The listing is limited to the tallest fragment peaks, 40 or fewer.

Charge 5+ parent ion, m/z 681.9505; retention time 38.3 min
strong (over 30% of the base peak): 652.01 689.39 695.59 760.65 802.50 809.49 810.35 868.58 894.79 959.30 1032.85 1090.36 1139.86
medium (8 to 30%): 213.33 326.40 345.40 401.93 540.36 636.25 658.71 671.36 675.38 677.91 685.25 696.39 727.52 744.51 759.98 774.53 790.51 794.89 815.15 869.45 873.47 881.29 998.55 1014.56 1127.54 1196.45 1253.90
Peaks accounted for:
- b7²⁺, 345.40
- b8²⁺, 401.93
- b7-H2O or b13²⁺, 671.36
- b7, 689.39
- y11²⁺, 695.59
- y18³⁺, 727.52
- y12²⁺, 759.98
- a8, 774.53
- b22³⁺, 790.51
- b8, 802.50
- y6, 809.49
- y22³⁺, 868.58
- y15²⁺ or b17²⁺, 894.79
- y16²⁺, 959.30
- b10, 1014.56
- y17²⁺, 1032.85
- y18²⁺, 1090.36
- b11, 1127.54
- y19²⁺, 1139.86
- y20²⁺, 1196.45
- y21²⁺, 1253.90
Candidate: SHHNVGGLPDIVDFEGIVEPVRDLYKDEVR picked at isotope +1
Reliability: 0.90
Molecular formula: C151H234N42O48; Calculated monoisotopic mass: 3403.7161 Da; Explained intensity: 67%; Bonds covered: 12 of 29; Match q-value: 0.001; Order not shown by the fragments: S1-G7, E15-V18, P20-R22, D23-L24, Y25-R30

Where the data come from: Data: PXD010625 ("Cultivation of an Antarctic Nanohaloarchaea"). Sample conditions: run type: fraction series; organism: Candidatus Nanohaloarchaeum antarcticus with Halorubrum lacusprofundi (enrichment co-culture); material: cells (whole cell protein extract); extract: SDS-PAGE gel slice, in-gel trypsin digest; fraction: gel slice below 52 kDa. The peptides come from proteins digested with trypsin. Acquisition was done on Orbitrap Fusion Lumos. Fragment masses are of low resolution, good to about 0.5 m/z.